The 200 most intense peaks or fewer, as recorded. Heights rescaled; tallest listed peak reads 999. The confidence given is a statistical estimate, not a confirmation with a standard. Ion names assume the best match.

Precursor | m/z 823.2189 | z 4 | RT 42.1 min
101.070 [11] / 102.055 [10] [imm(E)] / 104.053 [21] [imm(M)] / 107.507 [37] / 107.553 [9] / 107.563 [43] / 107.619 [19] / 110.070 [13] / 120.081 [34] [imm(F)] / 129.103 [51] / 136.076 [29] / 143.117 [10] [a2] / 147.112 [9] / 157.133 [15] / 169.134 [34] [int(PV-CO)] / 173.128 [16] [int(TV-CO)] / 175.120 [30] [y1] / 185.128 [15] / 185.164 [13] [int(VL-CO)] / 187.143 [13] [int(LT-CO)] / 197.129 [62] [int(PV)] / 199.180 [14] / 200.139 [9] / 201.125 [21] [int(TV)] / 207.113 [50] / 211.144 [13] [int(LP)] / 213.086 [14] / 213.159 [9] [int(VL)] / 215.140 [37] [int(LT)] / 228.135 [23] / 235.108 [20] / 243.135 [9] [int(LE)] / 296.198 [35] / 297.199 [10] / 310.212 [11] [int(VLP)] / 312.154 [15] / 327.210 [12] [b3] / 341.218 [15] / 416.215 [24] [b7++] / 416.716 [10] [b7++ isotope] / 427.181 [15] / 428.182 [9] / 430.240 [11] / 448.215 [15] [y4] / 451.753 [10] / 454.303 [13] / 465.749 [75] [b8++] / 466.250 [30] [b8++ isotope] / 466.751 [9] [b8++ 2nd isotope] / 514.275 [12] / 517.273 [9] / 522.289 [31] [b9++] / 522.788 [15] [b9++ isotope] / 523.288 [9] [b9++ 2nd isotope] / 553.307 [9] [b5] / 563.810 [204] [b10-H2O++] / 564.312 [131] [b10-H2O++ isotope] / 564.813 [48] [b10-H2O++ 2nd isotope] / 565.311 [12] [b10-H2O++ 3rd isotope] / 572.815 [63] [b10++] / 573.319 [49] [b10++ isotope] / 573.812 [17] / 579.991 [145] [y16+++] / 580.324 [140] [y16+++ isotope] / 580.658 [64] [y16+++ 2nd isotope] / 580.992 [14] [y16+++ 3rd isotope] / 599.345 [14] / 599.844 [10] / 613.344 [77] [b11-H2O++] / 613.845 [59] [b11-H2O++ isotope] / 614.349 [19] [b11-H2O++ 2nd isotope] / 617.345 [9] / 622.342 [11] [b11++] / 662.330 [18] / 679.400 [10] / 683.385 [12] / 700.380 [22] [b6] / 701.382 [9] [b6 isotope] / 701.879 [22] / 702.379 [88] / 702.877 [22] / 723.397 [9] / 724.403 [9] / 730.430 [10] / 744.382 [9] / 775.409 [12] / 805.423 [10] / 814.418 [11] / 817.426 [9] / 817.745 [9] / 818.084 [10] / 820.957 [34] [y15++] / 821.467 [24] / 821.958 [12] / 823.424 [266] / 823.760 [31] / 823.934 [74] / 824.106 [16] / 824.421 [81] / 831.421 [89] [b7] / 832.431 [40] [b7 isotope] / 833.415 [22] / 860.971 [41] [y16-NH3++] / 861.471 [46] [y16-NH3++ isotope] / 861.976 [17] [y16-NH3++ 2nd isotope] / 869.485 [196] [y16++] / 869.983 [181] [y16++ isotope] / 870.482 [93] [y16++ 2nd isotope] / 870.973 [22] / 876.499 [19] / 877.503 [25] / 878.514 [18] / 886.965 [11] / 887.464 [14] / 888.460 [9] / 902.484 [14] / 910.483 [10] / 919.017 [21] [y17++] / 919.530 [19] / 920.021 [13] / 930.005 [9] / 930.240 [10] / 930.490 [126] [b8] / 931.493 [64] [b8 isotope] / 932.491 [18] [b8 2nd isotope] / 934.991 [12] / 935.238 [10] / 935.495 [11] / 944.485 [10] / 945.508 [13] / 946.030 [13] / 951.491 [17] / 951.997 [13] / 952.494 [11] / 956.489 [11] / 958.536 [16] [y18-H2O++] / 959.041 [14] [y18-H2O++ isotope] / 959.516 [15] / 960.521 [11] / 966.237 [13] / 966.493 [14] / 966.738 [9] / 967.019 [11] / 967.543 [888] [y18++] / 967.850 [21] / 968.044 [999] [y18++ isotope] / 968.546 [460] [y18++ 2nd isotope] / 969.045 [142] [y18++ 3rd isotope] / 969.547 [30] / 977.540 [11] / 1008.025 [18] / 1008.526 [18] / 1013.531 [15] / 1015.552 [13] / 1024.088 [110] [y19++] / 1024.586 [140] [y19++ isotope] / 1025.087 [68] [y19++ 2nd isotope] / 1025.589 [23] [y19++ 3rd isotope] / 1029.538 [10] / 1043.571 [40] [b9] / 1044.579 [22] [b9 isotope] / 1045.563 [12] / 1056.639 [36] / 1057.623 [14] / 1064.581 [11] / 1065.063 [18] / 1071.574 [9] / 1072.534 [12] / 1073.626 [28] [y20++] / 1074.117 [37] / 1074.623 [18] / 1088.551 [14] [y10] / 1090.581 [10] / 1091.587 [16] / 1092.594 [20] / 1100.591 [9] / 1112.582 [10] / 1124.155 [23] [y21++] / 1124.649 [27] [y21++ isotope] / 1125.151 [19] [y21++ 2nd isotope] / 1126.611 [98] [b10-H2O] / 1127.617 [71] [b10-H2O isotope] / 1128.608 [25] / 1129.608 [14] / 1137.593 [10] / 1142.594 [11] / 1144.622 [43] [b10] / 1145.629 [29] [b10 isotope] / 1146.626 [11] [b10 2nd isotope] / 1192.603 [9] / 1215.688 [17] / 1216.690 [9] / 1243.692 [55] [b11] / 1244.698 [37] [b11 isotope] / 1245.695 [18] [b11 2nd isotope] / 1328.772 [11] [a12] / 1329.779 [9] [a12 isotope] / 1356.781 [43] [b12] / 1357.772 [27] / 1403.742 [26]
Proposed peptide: VARPEFMVLTVLPVPPVTVRPSITLESGER (confidence 90%)
Chemical formula: C149H249N39O42S
Theoretical neutral mass: 3288.8268 Da
Explained intensity: 73%
Bonds covered: 15 of 29
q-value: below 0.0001
Organism: Methanococcus maripaludis
Precursor neutral mass: 3288.846 Da
Order not shown by the fragments: V1-R3, P4-E5, P16-R20, P21-E26, S27-E29
Probably co-isolated: GGILLIETDGDSQIPEISELIKK (3+, m/z 823.46): 147.112 -> y1 | 228.135 -> b3 | 341.218 -> b4 | 454.303 -> b5 | 1056.639 -> y9

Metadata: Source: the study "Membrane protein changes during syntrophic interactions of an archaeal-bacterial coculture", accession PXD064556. Organisms in this study: Nitratidesulfovibrio vulgaris str. Hildenborough and Methanococcus maripaludis S2. Conditions of this sample: material: whole cells; medium: CCMA medium, anaerobic, 37 °C; time: stationary phase. The proteins underwent trypsin digestion. The spectra come from Orbitrap Exploris 480, and fragmentation was by HCD.